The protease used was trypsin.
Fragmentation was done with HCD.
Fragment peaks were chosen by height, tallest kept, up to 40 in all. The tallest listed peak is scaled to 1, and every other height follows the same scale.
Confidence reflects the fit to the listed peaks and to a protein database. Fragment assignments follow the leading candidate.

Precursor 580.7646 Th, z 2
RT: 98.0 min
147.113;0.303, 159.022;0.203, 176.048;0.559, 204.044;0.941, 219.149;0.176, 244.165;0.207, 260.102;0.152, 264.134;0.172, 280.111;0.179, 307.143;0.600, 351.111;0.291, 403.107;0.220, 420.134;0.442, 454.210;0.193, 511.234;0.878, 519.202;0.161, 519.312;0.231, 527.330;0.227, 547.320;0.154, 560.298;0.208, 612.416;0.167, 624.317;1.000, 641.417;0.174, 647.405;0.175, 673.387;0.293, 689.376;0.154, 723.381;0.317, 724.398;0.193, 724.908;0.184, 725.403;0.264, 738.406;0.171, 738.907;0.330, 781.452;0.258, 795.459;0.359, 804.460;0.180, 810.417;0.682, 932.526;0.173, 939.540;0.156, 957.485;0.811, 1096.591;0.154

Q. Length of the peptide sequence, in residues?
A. 9 residues in total.

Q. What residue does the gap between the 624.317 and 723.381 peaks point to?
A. For a gap of 99.064, the match is valine (V), with residue mass 99.068.

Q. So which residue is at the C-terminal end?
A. K = lysine.

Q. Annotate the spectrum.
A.
147.11,y1+
176.05,a1+
204.04,b1+
307.14,y2+
351.11,b2+
420.13,b3-H2O+
454.21,y3+
511.23,y4+
519.20,b4-H2O+
624.32,y5+
723.38,y6+
810.42,y7+
957.49,y8+

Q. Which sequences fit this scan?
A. [+43.0058]-C[+57.0215]FSVLGFC[+57.0215]K - confident